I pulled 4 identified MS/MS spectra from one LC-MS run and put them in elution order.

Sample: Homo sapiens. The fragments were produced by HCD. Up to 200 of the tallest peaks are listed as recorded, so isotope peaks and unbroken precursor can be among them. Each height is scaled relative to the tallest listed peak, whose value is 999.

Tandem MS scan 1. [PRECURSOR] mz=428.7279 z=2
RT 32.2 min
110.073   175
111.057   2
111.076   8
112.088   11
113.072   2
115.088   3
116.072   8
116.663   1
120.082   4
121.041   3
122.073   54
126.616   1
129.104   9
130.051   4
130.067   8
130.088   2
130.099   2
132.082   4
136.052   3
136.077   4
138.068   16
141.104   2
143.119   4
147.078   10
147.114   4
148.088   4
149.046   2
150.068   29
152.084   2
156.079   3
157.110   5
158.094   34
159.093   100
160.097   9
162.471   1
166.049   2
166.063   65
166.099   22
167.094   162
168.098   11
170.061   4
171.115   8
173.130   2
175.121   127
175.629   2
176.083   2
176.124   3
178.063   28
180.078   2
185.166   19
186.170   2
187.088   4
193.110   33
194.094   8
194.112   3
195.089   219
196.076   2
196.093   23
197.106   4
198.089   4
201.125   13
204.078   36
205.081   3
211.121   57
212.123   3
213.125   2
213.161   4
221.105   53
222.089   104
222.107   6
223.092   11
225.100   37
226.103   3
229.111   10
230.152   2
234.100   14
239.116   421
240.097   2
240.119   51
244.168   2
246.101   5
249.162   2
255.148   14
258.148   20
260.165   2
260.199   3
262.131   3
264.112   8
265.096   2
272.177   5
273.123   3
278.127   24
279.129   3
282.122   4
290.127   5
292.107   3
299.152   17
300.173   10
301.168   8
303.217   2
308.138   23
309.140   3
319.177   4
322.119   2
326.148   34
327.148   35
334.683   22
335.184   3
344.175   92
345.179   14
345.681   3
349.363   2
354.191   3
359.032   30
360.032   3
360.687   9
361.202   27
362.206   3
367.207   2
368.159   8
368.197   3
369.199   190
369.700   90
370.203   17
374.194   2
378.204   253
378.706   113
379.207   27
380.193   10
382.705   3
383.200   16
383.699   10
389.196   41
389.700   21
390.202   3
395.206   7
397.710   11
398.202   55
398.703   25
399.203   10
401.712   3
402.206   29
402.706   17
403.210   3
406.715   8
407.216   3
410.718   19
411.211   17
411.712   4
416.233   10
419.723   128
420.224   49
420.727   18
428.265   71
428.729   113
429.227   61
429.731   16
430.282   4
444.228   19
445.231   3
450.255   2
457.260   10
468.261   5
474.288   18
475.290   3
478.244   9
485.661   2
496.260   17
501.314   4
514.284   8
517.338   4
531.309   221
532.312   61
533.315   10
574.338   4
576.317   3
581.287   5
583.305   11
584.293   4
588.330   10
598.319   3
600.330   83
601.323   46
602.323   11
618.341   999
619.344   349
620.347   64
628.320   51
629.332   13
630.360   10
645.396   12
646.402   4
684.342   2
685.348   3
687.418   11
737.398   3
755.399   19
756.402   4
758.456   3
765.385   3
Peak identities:
- y1, 175.121
- y2, 361.202
- y3, 474.288
- y4, 531.309
- y5, 618.341
- y6, 755.399
- y6++, 378.204
- b2, 239.116
- b3, 326.148
- b5, 496.260
- y1-H2O, 157.110
- y1-NH3, 158.094
- y2-NH3, 344.175
- y3-NH3, 457.260
- y4-NH3, 514.284
- y5-H2O, 600.330
- y6-H2O, 737.398
- y6-H2O++, 369.199
- b2-H2O, 221.105
- b3-H2O, 308.138
- b5-H2O, 478.244
- a2, 211.121
- a5, 468.261
- p-H2O++, 419.723
- p++, 428.729
- internal GL-CO, 143.119
- internal GL, 171.115
- internal HS-CO, 197.106
- internal HS, 225.100
- internal SGL, 258.148
- internal HSG-H2O, 264.112
- internal LW-CO, 272.177
- internal HSG, 282.122
- internal LW, 300.173
- internal HSGL, 395.206
- internal SGLW, 444.228
- imm(H), 110.073
- imm(R-NH3), 112.088
- imm(W), 159.093
- imm(H) M+1, 111.076
- imm(W) M+1, 160.097
- y1 M+1, 176.124
- a2 M+1, 212.123
- b2-H2O M+1, 222.107
- internal HS M+1, 226.103
- b2 M+1, 240.119
- b3-H2O M+1, 309.140
- y2-NH3 M+1, 345.179
- y2 M+1, 362.206
- y6-H2O++ M+1, 369.700
- y6-H2O++ M+2, 370.203
- y6++ M+1, 378.706
- y6++ M+2, 379.207
- p-H2O++ M+1, 420.224
- p-H2O++ M+2, 420.727
- p++ M+1, 429.227
- p++ M+2, 429.731
- internal SGLW M+1, 445.231
- y3 M+1, 475.290
- y4 M+1, 532.312
- y4 M+2, 533.315
- y5 M+1, 619.344
- y5 M+2, 620.347
- y6 M+1, 756.402
Likeliest peptide: THSGLWR
Estimated confidence: confident, 99%
Precursor error: +7.1 ppm
Explained intensity: 70%
Observed mass: 855.441 Da
Residues the ladder does not order: none

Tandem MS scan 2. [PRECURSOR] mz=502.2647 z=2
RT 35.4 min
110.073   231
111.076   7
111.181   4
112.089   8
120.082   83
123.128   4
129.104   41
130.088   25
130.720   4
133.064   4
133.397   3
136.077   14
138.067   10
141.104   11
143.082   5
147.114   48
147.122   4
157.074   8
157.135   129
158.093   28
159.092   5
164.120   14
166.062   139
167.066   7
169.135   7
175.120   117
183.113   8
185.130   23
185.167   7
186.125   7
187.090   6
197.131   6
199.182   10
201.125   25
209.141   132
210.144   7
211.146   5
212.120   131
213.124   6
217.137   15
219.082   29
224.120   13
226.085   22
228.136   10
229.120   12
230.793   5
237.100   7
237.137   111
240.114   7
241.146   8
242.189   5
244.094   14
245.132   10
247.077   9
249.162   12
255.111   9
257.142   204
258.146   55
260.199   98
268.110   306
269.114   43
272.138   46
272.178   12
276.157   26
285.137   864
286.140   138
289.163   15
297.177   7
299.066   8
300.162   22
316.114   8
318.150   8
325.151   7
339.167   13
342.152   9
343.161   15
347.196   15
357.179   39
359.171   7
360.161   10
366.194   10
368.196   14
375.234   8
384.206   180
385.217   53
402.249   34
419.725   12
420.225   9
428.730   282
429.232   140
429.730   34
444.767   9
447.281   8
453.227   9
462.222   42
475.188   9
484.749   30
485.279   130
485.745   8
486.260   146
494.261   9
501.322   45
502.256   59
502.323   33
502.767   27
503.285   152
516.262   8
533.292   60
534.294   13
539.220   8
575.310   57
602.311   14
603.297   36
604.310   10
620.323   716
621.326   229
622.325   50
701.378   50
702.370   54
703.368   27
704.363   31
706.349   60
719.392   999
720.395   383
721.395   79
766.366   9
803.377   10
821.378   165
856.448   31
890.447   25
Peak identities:
- y1, 175.120
- y2, 289.163
- y3, 402.249
- y4, 533.292
- y5, 620.323
- y6, 719.392
- y7, 856.448
- y7++, 428.730
- b2, 285.137
- b3, 384.206
- y1-NH3, 158.093
- y2-NH3, 272.138
- y4-NH3, 516.262
- y5-H2O, 602.311
- y5-NH3, 603.297
- y6-H2O, 701.378
- y6-NH3, 702.370
- y7-H2O++, 419.725
- b3-H2O, 366.194
- b4-H2O, 453.227
- a2, 257.142
- internal HV-CO, 209.141
- internal ML-CO, 217.137
- internal SM, 219.082
- internal LN, 228.136
- internal HV, 237.137
- internal ML, 245.132
- internal VSM, 318.150
- imm(H), 110.073
- imm(R-NH3), 112.089
- imm(F), 120.082
- imm(H) M+1, 111.076
- internal HV-CO M+1, 210.144
- a2 M+1, 258.146
- b2 M+1, 286.140
- y7-H2O++ M+1, 420.225
- y7++ M+1, 429.232
- y7++ M+2, 429.730
- y4 M+1, 534.294
- y5 M+1, 621.326
- y5 M+2, 622.325
- y6-NH3 M+1, 703.368
- y6 M+1, 720.395
- y6 M+2, 721.395
Likeliest peptide: FHVSMLNR
Estimated confidence: confident, 99%
Precursor error: +7.9 ppm
Explained intensity: 68%
Protein's organism: Homo sapiens
Observed mass: 1002.515 Da
Residues the ladder does not order: none

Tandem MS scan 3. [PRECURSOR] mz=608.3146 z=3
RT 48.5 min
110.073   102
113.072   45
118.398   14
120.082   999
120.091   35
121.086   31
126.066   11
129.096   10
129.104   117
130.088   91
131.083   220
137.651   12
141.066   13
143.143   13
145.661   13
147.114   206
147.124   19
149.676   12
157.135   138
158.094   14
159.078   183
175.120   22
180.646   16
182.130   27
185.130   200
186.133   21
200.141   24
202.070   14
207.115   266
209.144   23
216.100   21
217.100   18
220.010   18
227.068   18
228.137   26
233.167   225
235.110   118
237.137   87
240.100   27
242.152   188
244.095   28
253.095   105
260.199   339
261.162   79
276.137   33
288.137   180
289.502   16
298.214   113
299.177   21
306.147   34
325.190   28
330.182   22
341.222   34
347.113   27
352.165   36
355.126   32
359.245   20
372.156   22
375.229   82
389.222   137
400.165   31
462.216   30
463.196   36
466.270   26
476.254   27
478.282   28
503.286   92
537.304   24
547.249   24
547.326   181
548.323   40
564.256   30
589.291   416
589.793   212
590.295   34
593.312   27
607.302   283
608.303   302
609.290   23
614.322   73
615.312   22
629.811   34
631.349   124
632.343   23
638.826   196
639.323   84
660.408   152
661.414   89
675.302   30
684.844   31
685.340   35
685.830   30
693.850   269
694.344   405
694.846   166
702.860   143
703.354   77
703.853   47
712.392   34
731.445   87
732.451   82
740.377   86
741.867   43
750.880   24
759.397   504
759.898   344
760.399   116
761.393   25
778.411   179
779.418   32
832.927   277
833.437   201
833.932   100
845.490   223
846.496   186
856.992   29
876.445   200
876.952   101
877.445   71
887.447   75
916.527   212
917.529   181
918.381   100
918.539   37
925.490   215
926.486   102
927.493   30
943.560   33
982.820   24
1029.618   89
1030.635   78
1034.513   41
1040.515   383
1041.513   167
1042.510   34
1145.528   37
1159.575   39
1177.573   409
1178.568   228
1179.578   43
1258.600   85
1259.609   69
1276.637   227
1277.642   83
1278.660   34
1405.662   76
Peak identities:
- y1, 147.114
- y2, 260.199
- y3, 375.229
- y4, 503.286
- y5, 631.349
- y6, 778.411
- y7, 925.490
- y8, 1040.515
- y9, 1177.573
- y9++, 589.291
- y10, 1276.637
- y10++, 638.826
- y11++, 702.860
- y12++, 759.397
- y13++, 832.927
- y14++, 876.445
- b2, 159.078
- b3, 306.147
- y1-H2O, 129.104
- y1-NH3, 130.088
- y5-NH3, 614.322
- y9-H2O, 1159.575
- y10-H2O++, 629.811
- y11-H2O++, 693.850
- y11-NH3++, 694.344
- y12-NH3++, 750.880
- b2-H2O, 141.066
- b3-H2O, 288.137
- a2, 131.083
- internal QV-CO, 200.141
- internal SF-CO, 207.115
- internal VH-CO, 209.144
- internal QD-CO, 216.100
- internal SF-H2O, 217.100
- internal QV, 228.137
- internal FL-CO, 233.167
- internal SF, 235.110
- internal VH, 237.137
- internal LQ, 242.152
- internal QD, 244.095
- internal HD, 253.095
- internal FL, 261.162
- internal FQ, 276.137
- internal LQV, 341.222
- internal VHD, 352.165
- internal QQD, 372.156
- internal FLQ, 389.222
- internal HDF, 400.165
- internal SFLQ, 476.254
- internal LQVH, 478.282
- imm(H), 110.073
- imm(F), 120.082
- imm(F) M+1, 121.086
- y9++ M+1, 589.793
- y9++ M+2, 590.295
- y10++ M+1, 639.323
- y11-NH3++ M+1, 694.846
- y12++ M+1, 759.898
- y12++ M+2, 760.399
- y6 M+1, 779.418
- y14++ M+1, 876.952
- y14++ M+2, 877.445
- y7 M+1, 926.486
- y7 M+2, 927.493
- y8 M+1, 1041.513
- y8 M+2, 1042.510
- y9 M+1, 1178.568
- y9 M+2, 1179.578
- y10 M+1, 1277.642
Likeliest peptide: ASFLQVHDFFQQDLK
Estimated confidence: confident, 99%
Precursor error: +9.3 ppm
Explained intensity: 68%
Protein's organism: Homo sapiens
Observed mass: 1821.922 Da
Residues the ladder does not order: none

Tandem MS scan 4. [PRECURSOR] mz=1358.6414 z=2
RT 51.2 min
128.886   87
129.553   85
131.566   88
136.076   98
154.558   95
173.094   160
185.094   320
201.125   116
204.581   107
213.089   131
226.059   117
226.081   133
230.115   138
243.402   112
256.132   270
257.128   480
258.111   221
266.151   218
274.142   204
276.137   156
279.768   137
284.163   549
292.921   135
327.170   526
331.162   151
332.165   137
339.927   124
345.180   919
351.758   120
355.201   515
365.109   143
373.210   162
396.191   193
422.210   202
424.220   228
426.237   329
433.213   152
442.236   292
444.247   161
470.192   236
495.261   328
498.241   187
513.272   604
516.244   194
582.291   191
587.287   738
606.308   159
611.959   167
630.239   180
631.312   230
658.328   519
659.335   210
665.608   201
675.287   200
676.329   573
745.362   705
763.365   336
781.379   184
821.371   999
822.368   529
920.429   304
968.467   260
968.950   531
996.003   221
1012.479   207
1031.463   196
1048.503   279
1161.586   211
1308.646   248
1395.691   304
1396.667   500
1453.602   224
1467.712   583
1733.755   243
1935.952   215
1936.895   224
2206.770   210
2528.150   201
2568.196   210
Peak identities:
- y3, 422.210
- y6, 821.371
- y7, 920.429
- y8, 1048.503
- y9, 1161.586
- y10, 1308.646
- y11, 1395.691
- y16++, 968.467
- b2, 201.125
- b4, 373.210
- b5, 444.247
- b8, 781.379
- y2-H2O, 257.128
- y2-NH3, 258.111
- y8-NH3, 1031.463
- b3-H2O, 284.163
- b4-H2O, 355.201
- b5-H2O, 426.237
- b6-H2O, 513.272
- b7-H2O, 676.329
- b8-H2O, 763.365
- internal AAS, 230.115
- internal TTA-H2O, 256.132
- internal TTA, 274.142
- internal TAAS, 331.162
- internal TTAA, 345.180
- internal PDQE, 470.192
- imm(Y), 136.076
- y6 M+1, 822.368
Likeliest peptide: VTTAASYSPDQEASFLQVHDFFQQ
Estimated confidence: probable, 90%
Precursor error: +8.5 ppm
Explained intensity: 45%
Protein's organism: Homo sapiens
Observed mass: 2715.268 Da
Residues the ladder does not order: V1-T2, T3-A4, S6-S8, P9-A13, H19-F21, F22-Q24